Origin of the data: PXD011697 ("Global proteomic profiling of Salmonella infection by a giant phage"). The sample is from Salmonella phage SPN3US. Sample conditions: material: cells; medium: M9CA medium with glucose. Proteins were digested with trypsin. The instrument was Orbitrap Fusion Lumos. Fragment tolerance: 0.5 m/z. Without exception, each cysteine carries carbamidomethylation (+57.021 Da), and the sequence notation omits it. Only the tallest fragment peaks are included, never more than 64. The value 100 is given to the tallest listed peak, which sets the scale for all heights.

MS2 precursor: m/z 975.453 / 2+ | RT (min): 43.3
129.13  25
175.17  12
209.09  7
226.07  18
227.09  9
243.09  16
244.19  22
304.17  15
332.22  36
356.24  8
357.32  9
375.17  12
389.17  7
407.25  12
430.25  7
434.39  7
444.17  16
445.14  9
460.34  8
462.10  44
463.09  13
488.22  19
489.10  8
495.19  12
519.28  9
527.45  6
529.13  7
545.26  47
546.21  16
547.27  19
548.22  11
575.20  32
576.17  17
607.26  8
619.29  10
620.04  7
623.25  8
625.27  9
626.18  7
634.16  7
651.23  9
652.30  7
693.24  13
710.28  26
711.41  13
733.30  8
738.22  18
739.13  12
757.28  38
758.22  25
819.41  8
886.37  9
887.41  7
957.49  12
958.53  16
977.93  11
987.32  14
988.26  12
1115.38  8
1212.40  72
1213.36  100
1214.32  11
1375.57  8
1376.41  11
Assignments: 175.17 is y1 | 545.26 is y4 | 757.28 is y6 | 886.37 is y7 | 987.32 is y8 | 1115.38 is y9 | 1212.40 is y10 | 1375.57 is y11 | 244.19 is b2 | 462.10 is b3 | 575.20 is b4 | 738.22 is b5 | 226.07 is b2-H2O | 547.27 is a4 | 710.28 is a5 | 444.17 is b3-H2O or y7 2+ | 463.09 is b3 isotope | 546.21 is y4 isotope
Candidate sequences:
- DKW(diox)LYPQTEPDQQNR	90%
PTMs: dioxidation on W3
Formula: C84H124N24O30
Matched intensity: 42%
Bond coverage: 10 of 14
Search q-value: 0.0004
Organism: Salmonella phage
Precursor neutral mass: 1948.891 Da
Order taken from the database: D1-K2, P10-D11, Q12-N14